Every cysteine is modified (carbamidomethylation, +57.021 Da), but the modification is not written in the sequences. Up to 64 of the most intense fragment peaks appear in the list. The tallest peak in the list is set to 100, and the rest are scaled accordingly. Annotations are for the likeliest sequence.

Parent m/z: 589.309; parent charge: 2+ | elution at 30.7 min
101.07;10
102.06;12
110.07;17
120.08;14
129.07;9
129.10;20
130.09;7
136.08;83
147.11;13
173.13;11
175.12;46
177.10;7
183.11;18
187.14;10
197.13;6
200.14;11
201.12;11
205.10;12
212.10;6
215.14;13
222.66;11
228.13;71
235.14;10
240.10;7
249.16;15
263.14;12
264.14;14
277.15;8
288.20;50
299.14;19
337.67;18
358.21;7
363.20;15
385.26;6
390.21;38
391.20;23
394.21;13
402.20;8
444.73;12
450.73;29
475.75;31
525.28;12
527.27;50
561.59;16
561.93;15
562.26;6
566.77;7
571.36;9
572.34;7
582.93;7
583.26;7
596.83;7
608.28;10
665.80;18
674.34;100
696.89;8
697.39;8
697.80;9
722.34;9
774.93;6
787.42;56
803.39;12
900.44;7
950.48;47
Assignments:
175.12  y1+ +R
390.21  y4+ +GAS
527.27  y5+ +H
264.14  y5++
674.34  y6+ +F
337.67  y6++
787.42  y7+ +I
394.21  y7++
950.48  y8+ +Y
475.75  y8++
525.28  y9++ +V
129.07  b2+ +GA
228.13  b3+ +V
391.20  b4+ +Y
101.07  a2+
200.14  a3+
363.20  a4+
235.14  int(VY-CO)
249.16  int(YI-CO)
263.14  int(VY)
277.15  int(YI)
110.07  immonium H
120.08  immonium F
136.08  immonium Y
ID: GAVYIFHGASR - high, 99%
Share of listed intensity explained: 61%; Bonds covered: 7 of 10; Measured neutral mass: 1176.603 Da

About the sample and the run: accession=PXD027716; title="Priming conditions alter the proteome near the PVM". The origin of the sample is Mus musculus. Experimental condition: strain: T. gondii ME49 expressing GFP and luciferase; material: bone marrow-derived dendritic cells; treatment: Toxoplasma gondii infection; time: 2 h post-infection. enzyme=trypsin. The peptide ions were fragmented by HCD; the mass spectrometer was Q Exactive HF.